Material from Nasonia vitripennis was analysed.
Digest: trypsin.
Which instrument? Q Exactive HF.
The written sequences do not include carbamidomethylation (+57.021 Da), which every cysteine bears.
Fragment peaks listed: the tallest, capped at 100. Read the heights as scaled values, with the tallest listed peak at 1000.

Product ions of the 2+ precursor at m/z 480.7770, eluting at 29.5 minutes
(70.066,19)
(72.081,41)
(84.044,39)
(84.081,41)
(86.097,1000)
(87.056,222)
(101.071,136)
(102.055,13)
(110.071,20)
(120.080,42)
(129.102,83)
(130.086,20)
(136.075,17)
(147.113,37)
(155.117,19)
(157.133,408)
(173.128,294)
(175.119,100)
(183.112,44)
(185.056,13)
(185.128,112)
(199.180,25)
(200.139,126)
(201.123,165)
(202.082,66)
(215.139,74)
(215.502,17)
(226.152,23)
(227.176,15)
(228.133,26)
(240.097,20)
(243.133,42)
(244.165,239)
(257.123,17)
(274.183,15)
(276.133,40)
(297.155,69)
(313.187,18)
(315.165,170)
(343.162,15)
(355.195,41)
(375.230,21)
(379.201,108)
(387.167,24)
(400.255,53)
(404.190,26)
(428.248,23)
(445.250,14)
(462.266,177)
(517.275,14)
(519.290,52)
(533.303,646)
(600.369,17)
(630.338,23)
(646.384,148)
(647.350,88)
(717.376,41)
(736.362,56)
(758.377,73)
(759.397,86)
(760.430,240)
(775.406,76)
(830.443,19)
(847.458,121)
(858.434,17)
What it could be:
1. LSNIASTVR - near certain, 99%
Modifications: none | Calculated monoisotopic mass: 959.5400 Da | Share of listed intensity explained: 62% | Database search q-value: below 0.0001 | Neutral mass: 959.539 Da
Explained peaks:
  86.097 imm(L/I)
  533.303 y5
  173.128 a2
  760.430 y7
  87.056 imm(N)
  462.266 y4
  315.165 b3
  201.123 b2
  646.384 y6
  200.139 int NI-CO
  847.458 y8
  175.119 y1
  297.155 b3-H2O
  202.082 int SN
  400.255 a4
  183.112 b2-H2O
  72.081 imm(V)
  228.133 int NI
  428.248 b4
  375.230 y3
  830.443 y8-NH3
  274.183 y2
Likely interfering peptide: ALQQFQPK (2+), giving y1 147.113, b2 185.128, y2 244.165, b3 313.187, y4 519.290, y5 647.350, y6 775.406